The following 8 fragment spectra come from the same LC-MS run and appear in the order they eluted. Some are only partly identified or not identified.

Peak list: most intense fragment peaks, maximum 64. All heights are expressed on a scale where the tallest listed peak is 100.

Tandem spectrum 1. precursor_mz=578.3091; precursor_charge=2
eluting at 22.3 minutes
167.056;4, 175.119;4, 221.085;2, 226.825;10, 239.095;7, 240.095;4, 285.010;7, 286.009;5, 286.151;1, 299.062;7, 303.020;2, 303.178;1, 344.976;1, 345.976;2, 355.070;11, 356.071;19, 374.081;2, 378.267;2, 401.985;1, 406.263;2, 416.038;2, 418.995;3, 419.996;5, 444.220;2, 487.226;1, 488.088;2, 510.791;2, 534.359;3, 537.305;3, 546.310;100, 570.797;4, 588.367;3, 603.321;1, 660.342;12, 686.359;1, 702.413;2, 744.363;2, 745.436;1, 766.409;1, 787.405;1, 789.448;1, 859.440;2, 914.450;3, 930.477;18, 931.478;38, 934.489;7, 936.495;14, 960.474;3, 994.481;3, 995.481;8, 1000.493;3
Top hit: (+304.21)-TM(+15.99)VNSQR [90%]
Molecular formula: C40[13C]7H83N13[15N]2O16S
Peak annotations:
167.056;4 = ?, 175.119;4 = y1, 221.085;2 = ?, 226.825;10 = ?, 239.095;7 = ?, 240.095;4 = ?, 285.010;7 = ?, 286.009;5 = ?, 286.151;1 = y2-NH3, 299.062;7 = ?, 303.020;2 = ?, 303.178;1 = y2, 344.976;1 = ?, 345.976;2 = ?, 355.070;11 = ?, 356.071;19 = ?, 374.081;2 = ?, 378.267;2 = a1, 401.985;1 = ?, 406.263;2 = b1, 416.038;2 = ?, 418.995;3 = ?, 419.996;5 = ?, 444.220;2 = ?, 487.226;1 = y4-NH3, 488.088;2 = ?, 510.791;2 = ?, 534.359;3 = ?, 537.305;3 = ?, 546.310;100 = parent-CH4SO²⁺, 570.797;4 = ?, 588.367;3 = b3-CH4SO, 603.321;1 = y5, 660.342;12 = ?, 686.359;1 = y6-CH4SO, 702.413;2 = b4-CH4SO, 744.363;2 = ?, 745.436;1 = ?, 766.409;1 = b4, 787.405;1 = ?, 789.448;1 = b5-CH4SO, 859.440;2 = ?, 914.450;3 = ?, 930.477;18 = ?, 931.478;38 = ?, 934.489;7 = ?, 936.495;14 = ?, 960.474;3 = ?, 994.481;3 = ?, 995.481;8 = ?, 1000.493;3 = ?

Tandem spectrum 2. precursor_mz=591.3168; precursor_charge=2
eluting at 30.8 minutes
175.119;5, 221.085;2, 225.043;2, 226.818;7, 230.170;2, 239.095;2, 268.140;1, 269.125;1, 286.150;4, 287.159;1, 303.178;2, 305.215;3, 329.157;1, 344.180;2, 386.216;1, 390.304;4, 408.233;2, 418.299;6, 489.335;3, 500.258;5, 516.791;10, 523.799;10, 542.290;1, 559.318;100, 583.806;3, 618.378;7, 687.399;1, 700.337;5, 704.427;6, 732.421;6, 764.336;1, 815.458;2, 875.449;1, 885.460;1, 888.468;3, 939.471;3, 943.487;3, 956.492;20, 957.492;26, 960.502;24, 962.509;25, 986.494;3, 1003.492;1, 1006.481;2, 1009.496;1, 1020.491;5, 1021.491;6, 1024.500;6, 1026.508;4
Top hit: (+304.21)-IAENM(+15.99)QR [90%]
Molecular formula: C42[13C]7H85N13[15N]2O16S | Taxon: Bdellovibrio bacteriovorus
Peak annotations:
175.119;5 = y1, 221.085;2 = ?, 225.043;2 = ?, 226.818;7 = ?, 230.170;2 = ?, 239.095;2 = ?, 268.140;1 = ?, 269.125;1 = ?, 286.150;4 = y2-NH3, 287.159;1 = ?, 303.178;2 = y2, 305.215;3 = cleaved tag, 329.157;1 = ?, 344.180;2 = ?, 386.216;1 = y3-CH4SO, 390.304;4 = a1, 408.233;2 = ?, 418.299;6 = b1, 489.335;3 = b2, 500.258;5 = y4-CH4SO, 516.791;10 = ?, 523.799;10 = ?, 542.290;1 = ?, 559.318;100 = parent-CH4SO²⁺, 583.806;3 = ?, 618.378;7 = b3, 687.399;1 = ?, 700.337;5 = y6-CH4SO, 704.427;6 = a4, 732.421;6 = b4, 764.336;1 = y6, 815.458;2 = b5-CH4SO, 875.449;1 = ?, 885.460;1 = ?, 888.468;3 = ?, 939.471;3 = ?, 943.487;3 = ?, 956.492;20 = ?, 957.492;26 = ?, 960.502;24 = ?, 962.509;25 = ?, 986.494;3 = ?, 1003.492;1 = ?, 1006.481;2 = ?, 1009.496;1 = ?, 1020.491;5 = ?, 1021.491;6 = ?, 1024.500;6 = ?, 1026.508;4 = ?

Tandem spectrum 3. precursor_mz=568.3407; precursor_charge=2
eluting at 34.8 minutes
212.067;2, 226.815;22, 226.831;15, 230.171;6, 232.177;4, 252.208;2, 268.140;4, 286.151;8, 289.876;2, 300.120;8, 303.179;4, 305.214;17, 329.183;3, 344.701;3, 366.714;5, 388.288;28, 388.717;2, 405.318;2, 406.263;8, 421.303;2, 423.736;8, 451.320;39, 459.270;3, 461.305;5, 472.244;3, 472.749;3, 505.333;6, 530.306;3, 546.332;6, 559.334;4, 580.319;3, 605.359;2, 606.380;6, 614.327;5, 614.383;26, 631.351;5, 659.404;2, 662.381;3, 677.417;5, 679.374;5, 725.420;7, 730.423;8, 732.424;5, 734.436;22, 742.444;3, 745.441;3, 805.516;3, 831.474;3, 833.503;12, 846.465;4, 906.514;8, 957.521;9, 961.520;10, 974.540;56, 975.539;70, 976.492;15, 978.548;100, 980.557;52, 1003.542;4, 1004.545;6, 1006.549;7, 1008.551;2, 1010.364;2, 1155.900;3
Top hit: (+304.21)-TVTAGVQR [90%]
Molecular formula: C42[13C]7H87N13[15N]2O15 | Taxon: Bdellovibrio bacteriovorus
Peak annotations:
212.067;2 = ?, 226.815;22 = ?, 226.831;15 = ?, 230.171;6 = ?, 232.177;4 = ?, 252.208;2 = ?, 268.140;4 = ?, 286.151;8 = y2-NH3, 289.876;2 = ?, 300.120;8 = ?, 303.179;4 = y2, 305.214;17 = cleaved tag, 329.183;3 = ?, 344.701;3 = ?, 366.714;5 = ?, 388.288;28 = ?, 388.717;2 = ?, 405.318;2 = ?, 406.263;8 = b1, 421.303;2 = ?, 423.736;8 = ?, 451.320;39 = ?, 459.270;3 = y4, 461.305;5 = ?, 472.244;3 = ?, 472.749;3 = ?, 505.333;6 = b2, 530.306;3 = y5, 546.332;6 = ?, 559.334;4 = parent-H2O²⁺, 580.319;3 = ?, 605.359;2 = ?, 606.380;6 = b3, 614.327;5 = y6-NH3, 614.383;26 = ?, 631.351;5 = y6, 659.404;2 = b4-H2O, 662.381;3 = ?, 677.417;5 = b4, 679.374;5 = ?, 725.420;7 = ?, 730.423;8 = y7, 732.424;5 = ?, 734.436;22 = b5, 742.444;3 = ?, 745.441;3 = ?, 805.516;3 = a6, 831.474;3 = ?, 833.503;12 = b6, 846.465;4 = ?, 906.514;8 = ?, 957.521;9 = ?, 961.520;10 = ?, 974.540;56 = ?, 975.539;70 = ?, 976.492;15 = ?, 978.548;100 = ?, 980.557;52 = ?, 1003.542;4 = ?, 1004.545;6 = ?, 1006.549;7 = ?, 1008.551;2 = ?, 1010.364;2 = ?, 1155.900;3 = ?

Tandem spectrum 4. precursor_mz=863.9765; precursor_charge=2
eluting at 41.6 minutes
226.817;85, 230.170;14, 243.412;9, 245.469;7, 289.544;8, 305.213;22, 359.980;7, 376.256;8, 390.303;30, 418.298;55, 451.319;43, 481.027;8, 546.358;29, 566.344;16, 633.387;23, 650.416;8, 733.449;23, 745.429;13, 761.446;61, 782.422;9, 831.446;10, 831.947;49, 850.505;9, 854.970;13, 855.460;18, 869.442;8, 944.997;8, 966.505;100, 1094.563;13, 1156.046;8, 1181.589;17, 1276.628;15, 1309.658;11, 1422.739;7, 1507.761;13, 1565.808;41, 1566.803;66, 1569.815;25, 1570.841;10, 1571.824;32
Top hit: (+304.21)-IQSQPSSEDK(+304.21) [99%]
Molecular formula: C61[13C]14H125N15[15N]4O26 | Taxon: Bdellovibrio bacteriovorus
Peak annotations:
226.817;85 = ?, 230.170;14 = ?, 243.412;9 = ?, 245.469;7 = ?, 289.544;8 = ?, 305.213;22 = cleaved tag, 359.980;7 = ?, 376.256;8 = ?, 390.303;30 = a1, 418.298;55 = b1, 451.319;43 = y1, 481.027;8 = ?, 546.358;29 = b2, 566.344;16 = y2, 633.387;23 = b3, 650.416;8 = ?, 733.449;23 = a4, 745.429;13 = ?, 761.446;61 = b4, 782.422;9 = y4, 831.446;10 = ?, 831.947;49 = ?, 850.505;9 = ?, 854.970;13 = parent-H2O²⁺, 855.460;18 = parent-NH3²⁺, 869.442;8 = y5, 944.997;8 = ?, 966.505;100 = y6, 1094.563;13 = y7, 1156.046;8 = ?, 1181.589;17 = y8, 1276.628;15 = b9, 1309.658;11 = y9, 1422.739;7 = ?, 1507.761;13 = ?, 1565.808;41 = ?, 1566.803;66 = ?, 1569.815;25 = ?, 1570.841;10 = ?, 1571.824;32 = ?

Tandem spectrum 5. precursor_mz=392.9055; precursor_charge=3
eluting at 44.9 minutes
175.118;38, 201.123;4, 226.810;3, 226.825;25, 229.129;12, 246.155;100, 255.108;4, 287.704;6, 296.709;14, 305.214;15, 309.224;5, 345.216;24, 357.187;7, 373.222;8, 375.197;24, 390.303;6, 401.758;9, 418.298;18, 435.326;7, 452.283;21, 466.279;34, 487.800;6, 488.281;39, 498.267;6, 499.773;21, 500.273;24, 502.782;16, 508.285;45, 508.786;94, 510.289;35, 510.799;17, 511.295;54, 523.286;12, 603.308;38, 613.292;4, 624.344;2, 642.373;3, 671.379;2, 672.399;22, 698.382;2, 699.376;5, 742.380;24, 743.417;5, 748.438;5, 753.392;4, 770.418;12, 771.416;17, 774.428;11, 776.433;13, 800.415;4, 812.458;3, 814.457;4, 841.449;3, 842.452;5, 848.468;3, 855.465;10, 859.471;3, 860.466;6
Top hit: (+304.21)-LRDLEAR [99%]
Molecular formula: C44[13C]7H90N14[15N]2O15 | Taxon: Bdellovibrio bacteriovorus
Peak annotations:
175.118;38 = y1, 201.123;4 = ?, 226.810;3 = ?, 226.825;25 = ?, 229.129;12 = y2-NH3, 246.155;100 = y2, 255.108;4 = ?, 287.704;6 = b2²⁺, 296.709;14 = ?, 305.214;15 = cleaved tag, 309.224;5 = ?, 345.216;24 = b3²⁺, 357.187;7 = y3-H2O, 373.222;8 = ?, 375.197;24 = y3, 390.303;6 = a1, 401.758;9 = b4²⁺, 418.298;18 = b1, 435.326;7 = ?, 452.283;21 = ?, 466.279;34 = b5²⁺, 487.800;6 = ?, 488.281;39 = y4, 498.267;6 = ?, 499.773;21 = ?, 500.273;24 = ?, 502.782;16 = ?, 508.285;45 = ?, 508.786;94 = ?, 510.289;35 = ?, 510.799;17 = ?, 511.295;54 = ?, 523.286;12 = ?, 603.308;38 = y5, 613.292;4 = ?, 624.344;2 = ?, 642.373;3 = ?, 671.379;2 = ?, 672.399;22 = b3-NH3, 698.382;2 = ?, 699.376;5 = ?, 742.380;24 = y6-NH3, 743.417;5 = ?, 748.438;5 = ?, 753.392;4 = ?, 770.418;12 = ?, 771.416;17 = ?, 774.428;11 = ?, 776.433;13 = ?, 800.415;4 = ?, 812.458;3 = ?, 814.457;4 = ?, 841.449;3 = ?, 842.452;5 = ?, 848.468;3 = ?, 855.465;10 = ?, 859.471;3 = ?, 860.466;6 = ?

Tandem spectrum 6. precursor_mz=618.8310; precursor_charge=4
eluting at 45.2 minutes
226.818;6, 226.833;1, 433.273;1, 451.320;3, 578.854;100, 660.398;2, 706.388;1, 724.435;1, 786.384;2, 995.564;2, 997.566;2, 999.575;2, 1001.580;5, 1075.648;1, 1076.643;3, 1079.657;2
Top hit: (+304.21)-QAVGIQGSGPVNSQNRPAMTR [60%]
Peak annotations:
226.818;6 = ?, 226.833;1 = ?, 433.273;1 = b1, 451.320;3 = ?, 578.854;100 = ?, 660.398;2 = b4, 706.388;1 = ?, 724.435;1 = ?, 786.384;2 = y15²⁺, 995.564;2 = ?, 997.566;2 = ?, 999.575;2 = ?, 1001.580;5 = ?, 1075.648;1 = ?, 1076.643;3 = ?, 1079.657;2 = ?

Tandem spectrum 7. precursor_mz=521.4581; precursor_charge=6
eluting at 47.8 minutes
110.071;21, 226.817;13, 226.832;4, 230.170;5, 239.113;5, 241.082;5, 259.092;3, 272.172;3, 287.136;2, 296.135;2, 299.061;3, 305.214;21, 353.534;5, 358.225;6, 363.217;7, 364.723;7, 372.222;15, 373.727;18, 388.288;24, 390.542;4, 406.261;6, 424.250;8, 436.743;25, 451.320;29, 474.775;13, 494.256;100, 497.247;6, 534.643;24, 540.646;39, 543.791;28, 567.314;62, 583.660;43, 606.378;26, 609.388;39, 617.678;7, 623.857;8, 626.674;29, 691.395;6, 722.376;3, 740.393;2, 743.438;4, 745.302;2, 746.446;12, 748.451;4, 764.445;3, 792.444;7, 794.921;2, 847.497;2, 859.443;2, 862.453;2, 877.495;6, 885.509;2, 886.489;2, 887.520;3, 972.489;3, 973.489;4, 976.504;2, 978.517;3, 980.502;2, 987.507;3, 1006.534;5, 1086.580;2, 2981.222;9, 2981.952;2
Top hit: (+304.21)-TVTHEDVTK(+304.21)EELGGATTHSAK(+304.21) [99%]
Molecular formula: C116[13C]21H226N30[15N]6O45 | Taxon: Bdellovibrio bacteriovorus
Peak annotations:
110.071;21 = imm. H, 226.817;13 = ?, 226.832;4 = ?, 230.170;5 = ?, 239.113;5 = TH internal, 241.082;5 = EE-H2O internal, 259.092;3 = EE internal, 272.172;3 = ?, 287.136;2 = GGAT internal, 296.135;2 = HSA internal, 299.061;3 = ?, 305.214;21 = cleaved tag, 353.534;5 = ?, 358.225;6 = ?, 363.217;7 = b4-H2O²⁺, 364.723;7 = y4-H2O²⁺, 372.222;15 = b4²⁺, 373.727;18 = y4²⁺, 388.288;24 = ?, 390.542;4 = ?, 406.261;6 = b1, 424.250;8 = y5²⁺, 436.743;25 = b5²⁺, 451.320;29 = y1, 474.775;13 = y6²⁺, 494.256;100 = b6²⁺, 497.247;6 = ?, 534.643;24 = ?, 540.646;39 = b9³⁺, 543.791;28 = b7²⁺, 567.314;62 = y9²⁺, 583.660;43 = b10³⁺, 606.378;26 = b3, 609.388;39 = y3, 617.678;7 = ?, 623.857;8 = y10²⁺, 626.674;29 = b11³⁺, 691.395;6 = K(+304.21)EE internal, 722.376;3 = ?, 740.393;2 = ?, 743.438;4 = b4, 745.302;2 = ?, 746.446;12 = y4, 748.451;4 = DVTK(+304.21) internal, 764.445;3 = ?, 792.444;7 = TK(+304.21)EE internal, 794.921;2 = ?, 847.497;2 = y5, 859.443;2 = ?, 862.453;2 = ?, 877.495;6 = ?, 885.509;2 = ?, 886.489;2 = ?, 887.520;3 = ?, 972.489;3 = ?, 973.489;4 = ?, 976.504;2 = ?, 978.517;3 = ?, 980.502;2 = ?, 987.507;3 = b6, 1006.534;5 = ?, 1086.580;2 = b7, 2981.222;9 = ?, 2981.952;2 = ?

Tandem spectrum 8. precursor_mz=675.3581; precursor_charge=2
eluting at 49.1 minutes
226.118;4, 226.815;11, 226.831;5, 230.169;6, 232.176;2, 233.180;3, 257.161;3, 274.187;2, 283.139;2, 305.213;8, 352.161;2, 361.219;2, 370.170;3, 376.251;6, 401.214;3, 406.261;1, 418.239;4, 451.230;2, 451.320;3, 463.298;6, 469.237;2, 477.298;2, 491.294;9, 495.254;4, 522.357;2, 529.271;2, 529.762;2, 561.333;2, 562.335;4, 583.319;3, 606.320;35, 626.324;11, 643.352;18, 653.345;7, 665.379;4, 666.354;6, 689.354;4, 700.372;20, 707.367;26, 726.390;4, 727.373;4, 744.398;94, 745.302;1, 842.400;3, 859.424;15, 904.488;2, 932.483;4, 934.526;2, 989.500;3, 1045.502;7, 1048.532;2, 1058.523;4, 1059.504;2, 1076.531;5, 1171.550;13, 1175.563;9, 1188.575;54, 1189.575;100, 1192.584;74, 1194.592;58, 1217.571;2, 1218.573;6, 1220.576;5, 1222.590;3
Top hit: (+304.21)-WDTPQGSVR [99%]
Molecular formula: C53[13C]7H93N15[15N]2O18 | Taxon: Bdellovibrio bacteriovorus
Peak annotations:
226.118;4 = ?, 226.815;11 = ?, 226.831;5 = ?, 230.169;6 = ?, 232.176;2 = ?, 233.180;3 = ?, 257.161;3 = y2-NH3, 274.187;2 = y2, 283.139;2 = PQG internal, 305.213;8 = cleaved tag, 352.161;2 = ?, 361.219;2 = y3, 370.170;3 = PQGS internal, 376.251;6 = ?, 401.214;3 = y4-NH3, 406.261;1 = ?, 418.239;4 = y4, 451.230;2 = ?, 451.320;3 = ?, 463.298;6 = a1, 469.237;2 = PQGSV internal, 477.298;2 = ?, 491.294;9 = b1, 495.254;4 = ?, 522.357;2 = ?, 529.271;2 = y5-NH3, 529.762;2 = ?, 561.333;2 = ?, 562.335;4 = ?, 583.319;3 = ?, 606.320;35 = b2, 626.324;11 = y6-NH3, 643.352;18 = y6, 653.345;7 = ?, 665.379;4 = ?, 666.354;6 = parent-H2O²⁺, 689.354;4 = b3-H2O, 700.372;20 = ?, 707.367;26 = b3, 726.390;4 = y7-H2O, 727.373;4 = y7-NH3, 744.398;94 = y7, 745.302;1 = ?, 842.400;3 = y8-NH3, 859.424;15 = y8, 904.488;2 = a5, 932.483;4 = b5, 934.526;2 = ?, 989.500;3 = b6, 1045.502;7 = ?, 1048.532;2 = a7, 1058.523;4 = b7-H2O, 1059.504;2 = b7-NH3, 1076.531;5 = b7, 1171.550;13 = ?, 1175.563;9 = ?, 1188.575;54 = ?, 1189.575;100 = ?, 1192.584;74 = ?, 1194.592;58 = ?, 1217.571;2 = ?, 1218.573;6 = ?, 1220.576;5 = ?, 1222.590;3 = ?

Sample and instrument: The sample was prepared from Bdellovibrio bacteriovorus HD100. Peptides were generated by digestion with trypsin. Instrument = Orbitrap Fusion Lumos.